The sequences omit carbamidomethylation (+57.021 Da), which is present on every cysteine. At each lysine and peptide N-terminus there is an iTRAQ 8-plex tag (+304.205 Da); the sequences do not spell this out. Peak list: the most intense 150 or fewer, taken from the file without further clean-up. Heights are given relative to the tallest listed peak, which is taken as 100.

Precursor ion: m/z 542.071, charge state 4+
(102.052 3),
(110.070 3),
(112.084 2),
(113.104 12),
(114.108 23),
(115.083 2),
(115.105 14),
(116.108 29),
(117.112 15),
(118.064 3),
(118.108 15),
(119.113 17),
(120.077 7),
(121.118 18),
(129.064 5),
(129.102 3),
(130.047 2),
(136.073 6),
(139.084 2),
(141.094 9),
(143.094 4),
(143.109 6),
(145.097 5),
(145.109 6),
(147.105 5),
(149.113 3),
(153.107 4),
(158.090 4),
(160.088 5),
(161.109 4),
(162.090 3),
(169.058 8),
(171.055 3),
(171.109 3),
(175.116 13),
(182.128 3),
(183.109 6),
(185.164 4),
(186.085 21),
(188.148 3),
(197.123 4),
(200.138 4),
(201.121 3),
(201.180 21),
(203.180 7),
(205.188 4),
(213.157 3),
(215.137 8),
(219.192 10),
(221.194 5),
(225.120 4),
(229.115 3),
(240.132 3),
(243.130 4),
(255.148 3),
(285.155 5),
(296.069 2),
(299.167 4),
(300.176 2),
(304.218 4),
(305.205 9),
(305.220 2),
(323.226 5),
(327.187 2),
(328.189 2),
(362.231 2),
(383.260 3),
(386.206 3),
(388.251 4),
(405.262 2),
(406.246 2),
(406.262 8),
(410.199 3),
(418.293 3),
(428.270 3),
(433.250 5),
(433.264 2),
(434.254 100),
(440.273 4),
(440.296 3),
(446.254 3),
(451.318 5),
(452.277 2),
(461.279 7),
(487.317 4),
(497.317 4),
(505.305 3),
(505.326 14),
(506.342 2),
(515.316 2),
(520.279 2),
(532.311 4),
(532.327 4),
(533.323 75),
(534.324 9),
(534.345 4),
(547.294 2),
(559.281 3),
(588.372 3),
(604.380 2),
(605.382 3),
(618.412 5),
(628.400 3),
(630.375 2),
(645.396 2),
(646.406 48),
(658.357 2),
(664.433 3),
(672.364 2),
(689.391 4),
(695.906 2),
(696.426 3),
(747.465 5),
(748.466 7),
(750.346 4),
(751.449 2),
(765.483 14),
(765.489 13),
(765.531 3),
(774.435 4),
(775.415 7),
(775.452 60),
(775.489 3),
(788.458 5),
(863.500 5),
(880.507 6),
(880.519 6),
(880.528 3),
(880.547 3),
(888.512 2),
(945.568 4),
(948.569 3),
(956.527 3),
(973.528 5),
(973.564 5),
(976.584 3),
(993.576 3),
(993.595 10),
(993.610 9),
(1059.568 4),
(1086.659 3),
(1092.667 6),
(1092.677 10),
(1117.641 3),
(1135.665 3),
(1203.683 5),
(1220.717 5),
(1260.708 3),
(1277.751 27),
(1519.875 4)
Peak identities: 175.116 y(1), 304.218 y(2)++, 664.433 y(3), 765.489 y(4), 880.519 y(5), 993.595 y(6), 1092.667 y(7), 1220.717 y(8), 1277.751 y(9), 695.906 y(10)++, 1519.875 y(11), 434.254 b(1), 533.323 b(2), 646.406 b(3), 775.452 b(4), 945.568 b(6), 158.090 y(1)-NH3, 747.465 y(4)-H2O, 748.466 y(4)-NH3, 863.500 y(5)-NH3, 976.584 y(6)-NH3, 1203.683 y(8)-NH3, 1260.708 y(9)-NH3, 630.375 y(9)-H2O++, 751.449 y(11)-H2O++, 515.316 b(2)-H2O, 628.400 b(3)-H2O, 406.262 a(1), 505.326 a(2), 618.412 a(3), 285.155 GQV internal, 328.189 VLD internal, 113.104 tag reporter, 114.108 tag reporter, 115.105 tag reporter, 116.108 tag reporter, 117.112 tag reporter, 118.108 tag reporter, 119.113 tag reporter, 121.118 tag reporter, 534.324 b(2) iso1
Proposed sequence: EVLELGQVLDTGKR, 0.99
Mods: only the fixed ones
Monoisotopic mass: 2164.2677 Da
Share of listed intensity explained: 56%
Bond coverage: 13 of 13
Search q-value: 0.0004
Source protein: Protein canopy homolog 4 (Cnpy4, Q8BQ47)
Residues: 66-79
Organism: Mus musculus

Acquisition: The sample comes from Mus musculus. Cell pellets after 24 h inhibitor or DMSO treatment; tryptic digestion, iTRAQ 8-plex labelling, peptide fractionation, LC-MS/MS on TripleTOF 5600, quantification with ProteinPilot. Sample conditions: material: cultured fibroblast cells; time: 24 h treatment; medium: DMEM with 10% fetal bovine serum; mixed in run: normal NIH-3T3 and Ras-transformed NIH-3T3 cells treated with vehicle (DMSO), geldanamycin, PU-H71 or pochoxime A. enzyme=trypsin. Run on TripleTOF 5600.